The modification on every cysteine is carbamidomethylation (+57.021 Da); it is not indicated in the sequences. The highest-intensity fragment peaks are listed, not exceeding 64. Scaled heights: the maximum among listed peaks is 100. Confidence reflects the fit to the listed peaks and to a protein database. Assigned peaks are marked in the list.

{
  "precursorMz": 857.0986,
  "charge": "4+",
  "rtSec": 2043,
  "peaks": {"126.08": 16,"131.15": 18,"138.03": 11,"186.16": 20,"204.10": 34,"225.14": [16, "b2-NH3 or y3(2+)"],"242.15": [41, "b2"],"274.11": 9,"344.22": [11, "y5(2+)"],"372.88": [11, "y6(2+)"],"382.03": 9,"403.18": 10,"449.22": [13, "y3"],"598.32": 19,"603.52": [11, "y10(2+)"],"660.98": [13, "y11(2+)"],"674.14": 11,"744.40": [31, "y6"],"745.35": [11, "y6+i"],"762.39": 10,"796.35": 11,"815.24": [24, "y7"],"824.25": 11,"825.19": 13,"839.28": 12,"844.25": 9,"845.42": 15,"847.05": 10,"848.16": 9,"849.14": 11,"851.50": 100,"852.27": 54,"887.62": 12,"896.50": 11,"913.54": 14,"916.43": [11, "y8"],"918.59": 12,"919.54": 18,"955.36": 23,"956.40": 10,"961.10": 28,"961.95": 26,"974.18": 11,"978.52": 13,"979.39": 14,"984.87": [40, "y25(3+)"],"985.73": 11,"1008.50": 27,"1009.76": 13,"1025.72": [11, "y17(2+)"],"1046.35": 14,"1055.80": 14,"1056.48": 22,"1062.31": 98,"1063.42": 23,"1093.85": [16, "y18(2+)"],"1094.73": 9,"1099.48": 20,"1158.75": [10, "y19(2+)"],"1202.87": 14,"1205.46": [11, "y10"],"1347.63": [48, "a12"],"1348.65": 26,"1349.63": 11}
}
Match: IQCAAGYEQ[+0.9840]SEHNVCQDIDECTAGTHNCR as its M+1 isotope
P(correct): 70%
Also possible: IQ[+0.9840]CAAGYEQSEHNVCQDIDECTAGTHNCR as its M+1 isotope (15%)
From protein: EGF-containing fibulin-like extracellular matrix protein 1 (EFEMP1, Q12805)
Position in protein: 157-185
Neutral mass: 3424.365 Da (M+1 peak)

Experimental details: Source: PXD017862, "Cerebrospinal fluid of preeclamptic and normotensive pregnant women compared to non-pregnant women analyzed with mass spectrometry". The biological source of the sample is Homo sapiens. Sample conditions: material: cerebrospinal fluid; clinical group: non-pregnant. The peptides result from digestion with trypsin. Note that the data were acquired on Orbitrap Fusion Lumos with HCD fragmentation. The fragment scans are low resolution (about ±0.5 m/z).